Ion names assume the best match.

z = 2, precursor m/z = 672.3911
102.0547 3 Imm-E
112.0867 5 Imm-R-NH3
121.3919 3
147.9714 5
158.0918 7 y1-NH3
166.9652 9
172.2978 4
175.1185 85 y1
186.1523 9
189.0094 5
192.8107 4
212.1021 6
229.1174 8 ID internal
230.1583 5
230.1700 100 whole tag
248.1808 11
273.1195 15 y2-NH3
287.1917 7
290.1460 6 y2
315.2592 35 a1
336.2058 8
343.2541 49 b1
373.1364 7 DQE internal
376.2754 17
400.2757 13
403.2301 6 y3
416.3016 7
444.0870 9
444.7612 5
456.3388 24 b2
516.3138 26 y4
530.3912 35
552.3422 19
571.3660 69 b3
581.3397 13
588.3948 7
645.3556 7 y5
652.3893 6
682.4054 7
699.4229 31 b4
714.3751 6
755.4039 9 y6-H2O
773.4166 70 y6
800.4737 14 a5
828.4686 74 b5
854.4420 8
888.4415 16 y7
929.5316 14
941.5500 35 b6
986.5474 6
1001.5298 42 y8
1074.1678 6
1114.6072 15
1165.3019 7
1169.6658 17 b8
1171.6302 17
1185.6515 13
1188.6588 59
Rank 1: (+229.16)-IIDQELLDR 0.99
Calculated monoisotopic mass: 1342.7659 Da | Error: +1.3 ppm | Intensity explained: 68% | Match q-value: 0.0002 | Measured neutral mass: 1342.768 Da | Stretches of unproven order: none

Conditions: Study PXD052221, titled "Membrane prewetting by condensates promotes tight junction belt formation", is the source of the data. Sample organism: Canis lupus familiaris. The sample: strain: MDCK-II. Digestion protease: trypsin. Measured on Orbitrap Fusion Lumos.